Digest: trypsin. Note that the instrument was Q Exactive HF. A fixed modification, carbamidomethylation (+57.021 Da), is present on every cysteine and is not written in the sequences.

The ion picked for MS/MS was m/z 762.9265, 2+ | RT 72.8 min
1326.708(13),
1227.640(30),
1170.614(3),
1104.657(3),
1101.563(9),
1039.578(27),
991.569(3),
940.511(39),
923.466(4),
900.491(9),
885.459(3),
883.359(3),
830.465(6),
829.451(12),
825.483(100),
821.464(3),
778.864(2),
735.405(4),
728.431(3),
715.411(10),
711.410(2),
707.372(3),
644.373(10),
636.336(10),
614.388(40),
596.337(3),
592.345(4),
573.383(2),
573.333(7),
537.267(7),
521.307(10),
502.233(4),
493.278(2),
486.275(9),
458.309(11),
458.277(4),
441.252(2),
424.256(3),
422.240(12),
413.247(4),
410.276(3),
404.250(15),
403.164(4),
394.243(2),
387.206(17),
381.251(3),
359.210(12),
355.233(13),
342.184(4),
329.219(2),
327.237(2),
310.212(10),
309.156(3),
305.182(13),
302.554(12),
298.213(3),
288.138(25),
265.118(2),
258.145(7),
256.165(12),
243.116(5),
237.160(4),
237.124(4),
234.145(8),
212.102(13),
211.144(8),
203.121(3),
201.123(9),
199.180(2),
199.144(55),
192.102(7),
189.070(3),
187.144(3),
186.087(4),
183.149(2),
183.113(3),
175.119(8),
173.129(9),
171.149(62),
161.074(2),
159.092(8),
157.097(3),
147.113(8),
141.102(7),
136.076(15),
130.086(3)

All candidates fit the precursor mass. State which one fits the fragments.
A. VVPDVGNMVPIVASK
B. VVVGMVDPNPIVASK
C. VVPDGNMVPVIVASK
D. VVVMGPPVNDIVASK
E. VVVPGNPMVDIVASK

Answer: B, VVVGMVDPNPIVASK.

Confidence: very high
Ions assigned:
130.086 y1-NH3
147.113 y1
157.097 int VG
161.074 int GM-CO
171.149 a2
183.149 int PI-CO
189.070 int GM
199.144 b2
211.144 int PI
212.102 int PN
234.145 y2
256.165 int VVG
258.145 int VAS
288.138 int VGM
298.213 b3
305.182 y3
309.156 int PNP
310.212 int PIV
327.237 a4
355.233 b4
381.251 int PIVA
387.206 int VVGM
403.164 int GMVD
404.250 y4
413.247 y8 2+
422.240 int PNPI
424.256 int NPIV
458.277 a5
486.275 b5
521.307 int PNPIV
592.345 int PNPIVA
614.388 y6
711.410 y7-NH3
728.431 y7
825.483 y8
940.511 y9
1039.578 y10
1170.614 y11
1227.640 y12
1326.708 y13